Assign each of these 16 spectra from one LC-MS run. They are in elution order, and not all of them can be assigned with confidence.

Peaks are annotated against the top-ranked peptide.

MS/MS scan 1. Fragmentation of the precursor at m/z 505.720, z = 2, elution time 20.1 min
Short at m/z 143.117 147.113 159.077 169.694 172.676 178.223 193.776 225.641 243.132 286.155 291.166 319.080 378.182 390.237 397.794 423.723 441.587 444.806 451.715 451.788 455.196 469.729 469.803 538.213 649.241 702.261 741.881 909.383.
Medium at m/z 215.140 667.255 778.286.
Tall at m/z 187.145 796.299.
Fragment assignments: 147.113 is y1 +K, 378.182 is y3 +C[+57.0215]A, 538.213 is y4 +C[+57.0215], 667.255 is y5 +E, 796.299 is y6 +E, 909.383 is y7 +L, 455.196 is y7++, 215.140 is b2 +TL, 649.241 is y5-H2O, 778.286 is y6-H2O, 187.145 is a2
Proposed peptide: TLEEC[+57.0215]C[+57.0215]AK, 0.99
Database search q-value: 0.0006

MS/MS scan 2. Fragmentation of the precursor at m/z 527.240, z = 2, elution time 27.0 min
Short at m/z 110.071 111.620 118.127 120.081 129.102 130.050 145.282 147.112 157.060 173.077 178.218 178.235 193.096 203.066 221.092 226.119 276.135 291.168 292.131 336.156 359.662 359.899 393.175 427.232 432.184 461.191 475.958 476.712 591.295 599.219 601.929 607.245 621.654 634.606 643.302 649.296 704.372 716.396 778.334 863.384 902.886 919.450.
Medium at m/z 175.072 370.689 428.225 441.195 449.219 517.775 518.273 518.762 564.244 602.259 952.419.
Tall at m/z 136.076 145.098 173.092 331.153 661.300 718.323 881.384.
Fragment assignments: 147.112 is y1 +K, 449.219 is y4 +GMN, 564.244 is y5 +N[+0.9840], 661.300 is y6 +P, 331.153 is y6++, 718.323 is y7 +G, 359.662 is y7++, 881.384 is y8 +Y, 441.195 is y8++, 952.419 is y9 +A, 476.712 is y9++, 173.092 is b2 +TA, 336.156 is b3 +Y, 393.175 is b4 +G, 129.102 is y1-H2O, 145.098 is a2, 193.096 is int YG-CO, 221.092 is int YG, 292.131 is int AYG, 136.076 is imm. Y
Proposed peptide: TAYGPN[+0.9840]GMNK, 0.99

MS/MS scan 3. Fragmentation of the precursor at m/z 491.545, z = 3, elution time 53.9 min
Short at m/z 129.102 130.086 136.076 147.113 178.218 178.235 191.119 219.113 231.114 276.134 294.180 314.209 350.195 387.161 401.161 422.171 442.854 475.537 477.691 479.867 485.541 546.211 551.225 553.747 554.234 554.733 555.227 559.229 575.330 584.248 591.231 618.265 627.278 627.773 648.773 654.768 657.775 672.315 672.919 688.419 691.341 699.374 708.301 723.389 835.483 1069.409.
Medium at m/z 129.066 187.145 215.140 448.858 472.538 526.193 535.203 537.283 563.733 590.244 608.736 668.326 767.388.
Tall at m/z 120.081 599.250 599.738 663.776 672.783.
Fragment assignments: 147.113 is y1 +K, 422.171 is y3 +C[+57.0215]D, 559.229 is y4 +H, 672.315 is y5 +L, 563.733 is y9++, 599.250 is y10++ +A, 672.783 is y11++ +F, 448.858 is y11+++, 708.301 is y12++ +A, 472.538 is y12+++, 129.066 is b2 +GA, 276.134 is b3 +F, 129.102 is y1-H2O, 130.086 is y1-NH3, 590.244 is y10-H2O++, 663.776 is y11-H2O++, 485.541 is p-H2O+++, 191.119 is int AF-CO, 219.113 is int AF, 120.081 is imm. F
Proposed peptide: GAFASLSELHC[+57.0215]DK with a calcium ion in place of two protons (+37.947 Da); the site is not settled, 0.90

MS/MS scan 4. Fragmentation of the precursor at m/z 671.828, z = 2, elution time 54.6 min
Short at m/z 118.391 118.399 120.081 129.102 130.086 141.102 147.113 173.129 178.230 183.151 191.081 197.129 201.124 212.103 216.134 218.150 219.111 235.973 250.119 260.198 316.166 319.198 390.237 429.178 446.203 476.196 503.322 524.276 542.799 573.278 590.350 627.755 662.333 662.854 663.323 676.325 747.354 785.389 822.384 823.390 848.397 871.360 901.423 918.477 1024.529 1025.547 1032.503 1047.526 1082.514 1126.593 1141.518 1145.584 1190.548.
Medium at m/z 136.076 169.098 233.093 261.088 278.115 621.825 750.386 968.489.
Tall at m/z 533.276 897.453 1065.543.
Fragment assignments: 147.113 is y1 +K, 218.150 is y2 +A, 319.198 is y3 +T, 390.237 is y4 +A, 503.322 is y5 +L, 590.350 is y6 +S, 750.386 is y7 +C[+57.0215], 897.453 is y8 +F, 968.489 is y9 +A, 1065.543 is y10 +P, 533.276 is y10++, 278.115 is b2 +YN, 446.203 is b4 +PA, 129.102 is y1-H2O, 130.086 is y1-NH3, 201.124 is y2-NH3, 1047.526 is y10-H2O, 524.276 is y10-H2O++, 261.088 is b2-NH3, 429.178 is b4-NH3, 250.119 is a2, 663.323 is p-NH3++, 141.102 is int PA-CO, 169.098 is int PA, 212.103 is int NP, 316.166 is int PAF, 476.196 is int PAFC[+57.0215], 120.081 is imm. F, 136.076 is imm. Y
Proposed peptide: YNPAFC[+57.0215]SLATAK, 0.99
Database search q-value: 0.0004

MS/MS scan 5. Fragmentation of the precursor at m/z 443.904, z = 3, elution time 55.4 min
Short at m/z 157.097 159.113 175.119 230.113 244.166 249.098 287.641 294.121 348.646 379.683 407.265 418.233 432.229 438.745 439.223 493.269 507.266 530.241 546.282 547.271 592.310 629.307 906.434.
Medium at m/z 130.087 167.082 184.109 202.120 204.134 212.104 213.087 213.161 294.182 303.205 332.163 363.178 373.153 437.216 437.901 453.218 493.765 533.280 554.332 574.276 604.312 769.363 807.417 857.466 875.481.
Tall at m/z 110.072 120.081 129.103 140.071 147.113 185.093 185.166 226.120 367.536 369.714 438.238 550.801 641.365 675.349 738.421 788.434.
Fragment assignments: 147.113 is y1 +K, 294.182 is y2 +F, 407.265 is y3 +L, 204.134 is y3++, 554.332 is y4 +F, 641.365 is y5 +S, 738.421 is y6 +P, 369.714 is y6++, 875.481 is y7 +H, 438.238 is y7++, 550.801 is y9++ +PQ, 367.536 is y9+++, 230.113 is b2 +QT, 592.310 is b10++, 129.103 is y1-H2O, 130.087 is y1-NH3, 857.466 is y7-H2O, 493.269 is y8-H2O++, 493.765 is y8-NH3++, 212.104 is b2-H2O, 213.087 is b2-NH3, 437.216 is b4-H2O, 574.276 is b5-H2O, 287.641 is b5-H2O++, 379.683 is b7-H2O++, 453.218 is b8-H2O++, 202.120 is a2, 437.901 is p-H2O+++, 157.097 is int PS-CO, 167.082 is int PS-H2O, 185.093 is int PS, 226.120 is int PQ, 332.163 is int PSF, 363.178 is int PQH, 110.072 is imm. H, 120.081 is imm. F
Proposed peptide: QTPQHPSFLFK, 0.99
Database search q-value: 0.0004

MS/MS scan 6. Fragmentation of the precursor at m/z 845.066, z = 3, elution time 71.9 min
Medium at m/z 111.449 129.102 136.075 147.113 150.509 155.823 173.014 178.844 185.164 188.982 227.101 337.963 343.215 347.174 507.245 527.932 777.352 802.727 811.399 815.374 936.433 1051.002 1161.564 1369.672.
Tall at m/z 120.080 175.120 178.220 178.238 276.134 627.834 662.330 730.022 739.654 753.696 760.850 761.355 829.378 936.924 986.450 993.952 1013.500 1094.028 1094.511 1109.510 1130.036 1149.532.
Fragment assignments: 175.120 is y1 +R, 662.330 is y5, 777.352 is y6 +D, 507.245 is y8++ +HV, 627.834 is y10++ +KL, 1369.672 is y11 +D, 993.952 is y16++, 1094.028 is y18++ +SL, 276.134 is b3 +GAF, 347.174 is b4 +A, 1013.500 is b10, 760.850 is b14++, 829.378 is b15++ +H, 936.433 is b17++ +VD, 227.101 is int PE, 120.080 is imm. F, 761.355 is b14++ 13C
Proposed peptide: GAFASLSELHC[+47.9847]DKLHVDPENFR, 0.85

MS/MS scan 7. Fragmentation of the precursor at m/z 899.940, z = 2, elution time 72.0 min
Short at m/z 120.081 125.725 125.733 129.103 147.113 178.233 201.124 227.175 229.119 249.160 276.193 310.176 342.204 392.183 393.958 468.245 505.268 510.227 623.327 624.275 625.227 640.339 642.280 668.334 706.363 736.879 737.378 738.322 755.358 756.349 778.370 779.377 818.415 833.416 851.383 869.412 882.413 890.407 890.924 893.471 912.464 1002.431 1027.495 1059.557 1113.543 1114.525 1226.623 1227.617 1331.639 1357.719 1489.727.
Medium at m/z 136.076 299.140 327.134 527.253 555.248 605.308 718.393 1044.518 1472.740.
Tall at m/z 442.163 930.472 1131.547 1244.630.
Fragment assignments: 147.113 is y1 +K, 310.176 is y2 +Y, 468.245 is y4 +GT, 605.308 is y5 +H, 718.393 is y6 +I, 833.416 is y7 +D, 930.472 is y8 +P, 1044.518 is y9 +N, 1131.547 is y10 +S, 1244.630 is y11 +I, 1357.719 is y12 +L, 1472.740 is y13 +D, 736.879 is y13++, 818.415 is y14++ +Y, 327.134 is b2 +YY, 442.163 is b3 +D, 555.248 is b4 +L, 668.334 is b5 +I, 755.358 is b6 +S, 869.412 is b7 +N, 1331.639 is b11, 129.103 is y1-H2O, 912.464 is y8-H2O, 1027.495 is y9-NH3, 1113.543 is y10-H2O, 1114.525 is y10-NH3, 1226.623 is y11-H2O, 1227.617 is y11-NH3, 851.383 is b7-H2O, 299.140 is a2, 527.253 is a4, 640.339 is a5, 890.924 is p-H2O++, 201.124 is int IS, 227.175 is int LI, 229.119 is int DL, 342.204 is int DLI, 392.183 is int YDL, 505.268 is int YDLI, 136.076 is imm. Y, 737.378 is y13++ 13C
Proposed peptide: YYDLISNPDIHGTYK, 0.99
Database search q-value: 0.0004

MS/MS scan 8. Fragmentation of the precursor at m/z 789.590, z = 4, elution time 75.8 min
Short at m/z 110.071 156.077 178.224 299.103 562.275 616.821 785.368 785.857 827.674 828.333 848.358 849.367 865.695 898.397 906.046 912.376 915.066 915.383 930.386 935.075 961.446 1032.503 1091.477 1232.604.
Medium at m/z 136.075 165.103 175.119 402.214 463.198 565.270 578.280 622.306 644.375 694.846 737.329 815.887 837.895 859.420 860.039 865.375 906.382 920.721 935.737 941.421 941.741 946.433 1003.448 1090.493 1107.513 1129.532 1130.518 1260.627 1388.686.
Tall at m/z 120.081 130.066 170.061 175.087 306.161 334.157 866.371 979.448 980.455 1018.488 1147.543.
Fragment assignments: 175.119 is y1 +R, 644.375 is y5, 961.446 is y8 +DSD, 1018.488 is y9 +G, 578.280 is y10++ +H, 837.895 is y15++, 980.455 is y18++ +GID, 827.674 is y22+++, 865.375 is y23+++ +I, 898.397 is y24+++ +V, 334.157 is b2 +FW, 463.198 is b3 +E, 562.275 is b4 +V, 306.161 is a2, 110.071 is imm. H, 120.081 is imm. F, 136.075 is imm. Y
Proposed peptide: FWEVISDEHGIDPTGTYHGDSDLQLDR, carrying an iron(III) ion in place of three protons (+52.911 Da) at an undetermined site, 0.40

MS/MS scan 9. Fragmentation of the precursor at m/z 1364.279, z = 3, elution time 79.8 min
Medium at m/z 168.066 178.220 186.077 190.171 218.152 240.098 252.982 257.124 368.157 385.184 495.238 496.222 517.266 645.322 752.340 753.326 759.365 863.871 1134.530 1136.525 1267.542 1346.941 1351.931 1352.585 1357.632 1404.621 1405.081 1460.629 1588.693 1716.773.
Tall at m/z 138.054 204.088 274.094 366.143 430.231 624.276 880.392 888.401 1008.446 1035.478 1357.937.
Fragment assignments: 218.152 is y2 +AK, 430.231 is y4 +PD, 517.266 is y5 +S, 645.322 is y6 +Q, 759.365 is y7 +N, 888.401 is y8 +E, 1035.478 is y9 +F, 1404.621 is y24++, 257.124 is b2 +QQ, 385.184 is b3 +Q, 1267.542 is y22-NH3++, 240.098 is b2-NH3, 368.157 is b3-NH3, 495.238 is b4-H2O, 496.222 is b4-NH3, 624.276 is b5-NH3, 752.340 is b6-NH3, 880.392 is b7-NH3, 1008.446 is b8-NH3, 1357.937 is p-NH3+++
Proposed peptide: QQQQQQQQQQQEQQHSSFEDELSEVFENQSPDAK selected as M+2, 0.55; alternatively QQQQQQ[+0.9840]QQQQQEQQHSSFEDELSEVFENQSPDAK selected as M+1, 0.10; alternatively QQQQQ[+0.9840]QQQQQQEQQHSSFEDELSEVFENQSPDAK selected as M+1, 0.05
A deamidated peptide is hard to tell from a heavier isotope of the unmodified one.

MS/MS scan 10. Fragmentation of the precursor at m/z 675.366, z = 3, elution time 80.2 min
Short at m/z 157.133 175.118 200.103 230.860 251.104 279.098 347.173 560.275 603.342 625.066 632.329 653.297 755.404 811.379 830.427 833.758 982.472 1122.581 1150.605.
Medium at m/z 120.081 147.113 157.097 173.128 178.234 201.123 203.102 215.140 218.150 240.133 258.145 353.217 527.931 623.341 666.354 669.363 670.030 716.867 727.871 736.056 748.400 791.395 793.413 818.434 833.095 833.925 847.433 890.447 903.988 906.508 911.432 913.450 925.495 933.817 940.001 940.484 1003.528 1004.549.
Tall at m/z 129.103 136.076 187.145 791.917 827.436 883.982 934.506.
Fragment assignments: 147.113 is y1 +K, 218.150 is y2 +A, 748.400 is y14++, 791.917 is y15++ +S, 827.436 is y16++ +A, 883.982 is y17++ +I, 934.506 is y18++ +T, 623.341 is y18+++, 157.097 is b2 +GV, 258.145 is b3 +T, 847.433 is b17++, 201.123 is y2-NH3, 940.484 is y8-H2O, 818.434 is y16-H2O++, 925.495 is y18-H2O++, 240.133 is b3-H2O, 353.217 is b4-H2O, 129.103 is a2, 669.363 is p-H2O+++, 187.145 is int TI-CO, 215.140 is int TI
Proposed peptide: GVTIASGGVLPNIHPELLAK + a calcium ion in place of two protons (+37.947 Da) (site open), 0.40

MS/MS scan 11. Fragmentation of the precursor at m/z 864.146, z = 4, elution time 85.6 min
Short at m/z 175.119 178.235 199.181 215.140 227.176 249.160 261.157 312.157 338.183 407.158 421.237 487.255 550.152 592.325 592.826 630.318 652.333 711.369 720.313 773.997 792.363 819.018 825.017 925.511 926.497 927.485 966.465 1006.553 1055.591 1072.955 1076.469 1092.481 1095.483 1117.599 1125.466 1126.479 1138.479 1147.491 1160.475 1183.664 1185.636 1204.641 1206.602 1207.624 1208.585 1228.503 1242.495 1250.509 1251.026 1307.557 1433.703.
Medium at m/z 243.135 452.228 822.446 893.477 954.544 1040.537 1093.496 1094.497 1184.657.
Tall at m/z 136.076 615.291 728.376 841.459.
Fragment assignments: 175.119 is y1 +R, 338.183 is y2 +Y, 452.228 is y3 +N, 615.291 is y4 +Y, 728.376 is y5 +L, 841.459 is y6 +I, 421.237 is y6++, 954.544 is y7 +I, 1117.599 is y8 +Y, 1204.641 is y9 +S, 1072.955 is y17++, 243.135 is b2 +IE, 630.318 is b6, 925.511 is b9 +VPV, 1040.537 is b10 +D, 1125.466 is b21++, 1250.509 is b23++ +SY, 711.369 is b7-H2O, 1160.475 is b22-NH3++, 215.140 is a2, 199.181 is int II-CO, 227.176 is int II, 312.157 is int PVD, 136.076 is imm. Y
Proposed peptide: IEGSDKVPVDPATYGQFYGGDSYIILYNYR plus an iron(III) ion in place of three protons (+52.911 Da), site not determined, 0.40

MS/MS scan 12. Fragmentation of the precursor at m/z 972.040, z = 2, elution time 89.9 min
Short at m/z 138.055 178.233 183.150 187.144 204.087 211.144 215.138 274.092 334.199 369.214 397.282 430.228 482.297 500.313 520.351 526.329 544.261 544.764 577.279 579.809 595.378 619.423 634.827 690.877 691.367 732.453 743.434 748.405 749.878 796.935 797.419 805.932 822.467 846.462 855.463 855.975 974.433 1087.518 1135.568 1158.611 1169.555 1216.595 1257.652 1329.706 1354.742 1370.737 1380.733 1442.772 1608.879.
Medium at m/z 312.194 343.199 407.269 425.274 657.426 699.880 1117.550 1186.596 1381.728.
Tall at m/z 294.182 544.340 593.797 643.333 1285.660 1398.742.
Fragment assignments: none
Proposed peptide: unknown

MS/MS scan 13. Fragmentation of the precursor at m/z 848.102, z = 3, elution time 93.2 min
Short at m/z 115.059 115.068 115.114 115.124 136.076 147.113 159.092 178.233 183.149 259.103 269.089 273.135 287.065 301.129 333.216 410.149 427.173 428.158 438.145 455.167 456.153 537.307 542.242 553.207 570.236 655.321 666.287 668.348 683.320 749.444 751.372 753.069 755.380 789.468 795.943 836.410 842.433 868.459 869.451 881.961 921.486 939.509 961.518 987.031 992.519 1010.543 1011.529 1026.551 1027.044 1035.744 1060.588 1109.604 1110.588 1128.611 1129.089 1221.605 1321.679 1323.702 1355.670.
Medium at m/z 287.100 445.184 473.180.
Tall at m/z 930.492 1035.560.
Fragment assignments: 147.113 is y1 +K, 333.216 is y3 +SV, 537.307 is y5 +GF, 668.348 is y6 +M, 755.380 is y7 +S, 868.459 is y8 +L, 939.509 is y9 +A, 1010.543 is y10 +A, 1109.604 is y11 +V, 1321.679 is y13 +PD, 795.943 is y15++ +RI, 881.961 is y17++ +GD, 930.492 is y18++ +P, 987.031 is y19++ +I, 1035.560 is y20++ +P, 1128.611 is y21++ +W, 287.100 is b3 +N[+0.9840]GN, 473.180 is b4 +W, 570.236 is b5 +P, 683.320 is b6 +I, 1221.605 is b11, 921.486 is y9-H2O, 992.519 is y10-H2O, 1026.551 is y20-H2O++, 1027.044 is y20-NH3++, 269.089 is b3-H2O, 455.167 is b4-H2O, 456.153 is b4-NH3, 553.207 is b5-NH3, 666.287 is b6-NH3, 259.103 is a3, 445.184 is a4, 542.242 is a5, 655.321 is a6, 842.433 is p-NH3+++, 273.135 is int NW-CO, 301.129 is int NW, 159.092 is imm. W
Proposed peptide: N[+0.9840]GNWPIPGDRIPDVAALSMGFSVK, 0.80; alternatively NGN[+0.9840]WPIPGDRIPDVAALSMGFSVK, 0.20
Same sequence; the site is what is uncertain.

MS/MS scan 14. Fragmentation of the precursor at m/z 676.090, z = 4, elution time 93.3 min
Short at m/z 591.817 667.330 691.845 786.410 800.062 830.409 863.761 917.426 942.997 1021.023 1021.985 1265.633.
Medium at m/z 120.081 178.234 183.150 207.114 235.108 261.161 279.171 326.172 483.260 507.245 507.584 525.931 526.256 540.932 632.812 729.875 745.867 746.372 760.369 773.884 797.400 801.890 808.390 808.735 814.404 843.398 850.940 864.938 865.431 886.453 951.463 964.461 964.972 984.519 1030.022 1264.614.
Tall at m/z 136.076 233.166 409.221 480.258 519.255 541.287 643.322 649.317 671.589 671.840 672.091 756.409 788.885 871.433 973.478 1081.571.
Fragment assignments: 409.221 is y3 +YAR, 480.258 is y4 +A, 643.322 is y5 +Y, 756.409 is y6 +L, 871.433 is y7 +D, 984.519 is y8 +L, 1081.571 is y9 +P, 541.287 is y9++, 591.817 is y10++ +T, 814.404 is y21+++, 261.161 is b2 +LF, 760.369 is b13++, 973.478 is b17++, 1030.022 is b18++ +L, 801.890 is b14-H2O++, 964.461 is b17-H2O++, 964.972 is b17-NH3++, 1021.023 is b18-H2O++, 233.166 is a2, 671.589 is p-H2O++++, 671.840 is p-NH3++++, 207.114 is int YA-CO, 235.108 is int YA, 326.172 is int PLD, 120.081 is imm. F, 136.076 is imm. Y, 672.091 is p-NH3++++ 13C
Proposed peptide: LFATLLPQDPTFHTPLDLYAYAR plus a calcium ion in place of two protons (+37.947 Da), site not determined, 0.40

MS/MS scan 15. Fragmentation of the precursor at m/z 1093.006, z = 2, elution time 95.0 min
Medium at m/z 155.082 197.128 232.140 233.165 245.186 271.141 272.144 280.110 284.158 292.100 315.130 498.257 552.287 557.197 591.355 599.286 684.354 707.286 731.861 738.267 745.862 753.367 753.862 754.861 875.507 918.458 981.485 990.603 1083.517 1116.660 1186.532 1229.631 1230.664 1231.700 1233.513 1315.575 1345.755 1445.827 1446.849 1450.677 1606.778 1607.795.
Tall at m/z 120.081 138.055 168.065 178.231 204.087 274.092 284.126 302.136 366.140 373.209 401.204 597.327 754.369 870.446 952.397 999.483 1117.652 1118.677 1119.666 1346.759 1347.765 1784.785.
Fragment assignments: 245.186 is y2 +IL, 552.287 is y4 +C[+57.0215]F, 1186.532 is y10, 1315.575 is y11 +E, 1784.785 is y15, 302.136 is b3 +ATE, 401.204 is b4 +V, 498.257 is b5 +P, 597.327 is b6 +V, 684.354 is b7 +S, 870.446 is b8 +W, 999.483 is b9 +E, 155.082 is b2-H2O, 284.126 is b3-H2O, 373.209 is a4, 599.286 is int PVSWE, 120.081 is imm. F
Proposed peptide: ATEVPVSWESFNNGDC[+57.0215]FIL, 0.99
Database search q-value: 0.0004

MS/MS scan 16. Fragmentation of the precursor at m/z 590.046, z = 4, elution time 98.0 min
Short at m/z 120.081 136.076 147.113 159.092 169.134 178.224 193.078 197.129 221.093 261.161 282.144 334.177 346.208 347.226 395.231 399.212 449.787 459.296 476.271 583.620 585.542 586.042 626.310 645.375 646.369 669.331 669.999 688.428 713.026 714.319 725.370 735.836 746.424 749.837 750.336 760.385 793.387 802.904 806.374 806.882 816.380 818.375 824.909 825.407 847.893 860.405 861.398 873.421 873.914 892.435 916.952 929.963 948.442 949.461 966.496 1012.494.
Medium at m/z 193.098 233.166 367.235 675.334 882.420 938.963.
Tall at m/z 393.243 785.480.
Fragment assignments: 147.113 is y1 +K, 346.208 is y3 +AQ, 459.296 is y4 +L, 645.375 is y5 +W, 746.424 is y6 +T, 760.385 is y13++, 824.909 is y14++ +E, 882.420 is y15++ +D, 938.963 is y16++ +I, 626.310 is y16+++, 1012.494 is y17++ +F, 675.334 is y17+++, 713.026 is y18+++ +I, 221.093 is b2 +GY, 334.177 is b3 +I, 714.319 is b12++, 749.837 is b13++ +A, 806.374 is b14++ +L, 873.421 is y15-H2O++, 873.914 is y15-NH3++, 929.963 is y16-H2O++, 847.893 is b15-H2O++, 193.098 is a2, 585.542 is p-H2O++++, 233.166 is int IF-CO, 261.161 is int IF, 120.081 is imm. F, 136.076 is imm. Y, 159.092 is imm. W, 750.336 is b13++ 13C, 806.882 is b14++ 13C, 825.407 is y14++ 13C
Proposed peptide: GYIFIDEAHITEALTWLAQK with a calcium ion in place of two protons (+37.947 Da) (unlocalised), 0.90

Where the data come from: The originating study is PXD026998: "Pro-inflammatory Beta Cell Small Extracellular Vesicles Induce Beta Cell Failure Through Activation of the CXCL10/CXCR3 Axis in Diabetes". Sample organism: Mus musculus. The study examines how small extracellular vesicles released by pancreatic beta cells exposed to pro-inflammatory cytokines affect beta-cell function and islet inflammation. Proteomics compared small EVs from cytokine-treated and untreated MIN6 mouse beta cells. Experimental condition: strain: MIN6; material: small extracellular vesicles from beta cells. The enzyme used for digestion was trypsin. The measurements used Orbitrap Fusion Lumos as the mass spectrometer and HCD for fragmentation.